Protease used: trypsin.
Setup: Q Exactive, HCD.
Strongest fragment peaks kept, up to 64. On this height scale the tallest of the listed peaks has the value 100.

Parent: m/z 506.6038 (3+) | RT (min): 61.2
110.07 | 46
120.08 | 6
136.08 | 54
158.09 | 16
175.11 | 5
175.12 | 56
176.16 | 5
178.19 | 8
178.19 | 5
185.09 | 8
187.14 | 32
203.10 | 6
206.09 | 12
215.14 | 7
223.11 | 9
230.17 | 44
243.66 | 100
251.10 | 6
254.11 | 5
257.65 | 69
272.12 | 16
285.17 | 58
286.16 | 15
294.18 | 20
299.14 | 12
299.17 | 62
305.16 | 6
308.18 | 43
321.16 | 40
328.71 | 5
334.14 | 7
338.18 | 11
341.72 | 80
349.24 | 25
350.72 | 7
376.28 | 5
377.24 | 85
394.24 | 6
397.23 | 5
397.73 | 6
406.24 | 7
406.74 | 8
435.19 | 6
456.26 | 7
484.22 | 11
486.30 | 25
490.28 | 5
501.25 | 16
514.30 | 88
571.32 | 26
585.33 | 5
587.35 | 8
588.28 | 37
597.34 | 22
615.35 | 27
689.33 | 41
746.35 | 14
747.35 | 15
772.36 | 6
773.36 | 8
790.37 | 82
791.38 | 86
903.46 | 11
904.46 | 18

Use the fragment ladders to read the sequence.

Precursor m/z 506.6038, charge 3+, neutral mass 1516.790 Da.

From a start of water plus a proton (19.018), the y ions read from the C-terminal end:
y1 175.12: +156.10 = R
y2 338.18: +163.06 = Y
y3 501.25: +163.07 = Y
y4 588.28: +87.03 = S
y5 689.33: +101.05 = T
y6 790.37: +101.04 = T
y7 903.46: +113.09 = L/I
MH+ minus the last y ion: 614.34 = residues not identified by this step

From the N-terminus, the b series, with one proton (1.007) as its origin:
b1 377.24: +376.23 = F with the terminal +229.16
b2 514.30: +137.06 = H
b3 615.35: +101.05 = T

Match = [+229.1629]-FHTITTSYYR, mass (calc.) = 1516.788 Da. Note that the steps do not separate L from I.

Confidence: 0.99
Labelled peaks:
175.12  y1
338.18  y2
501.25  y3
588.28  y4
689.33  y5
790.37  y6
903.46  y7
377.24  b1
514.30  b2
257.65  b2(2+)
615.35  b3
308.18  b3(2+)
158.09  y1-NH3
321.16  y2-NH3
484.22  y3-NH3
772.36  y6-H2O
597.34  b3-H2O
299.17  b3-H2O(2+)
406.24  b5-H2O(2+)
349.24  a1
486.30  a2
587.35  a3
175.11  int. TT-CO
185.09  int. TT-H2O
187.14  int. TI-CO
203.10  int. TT
215.14  int. TI
223.11  int. SY-CO
251.10  int. SY
110.07  imm H
120.08  imm F
136.08  imm Y
230.17  whole tag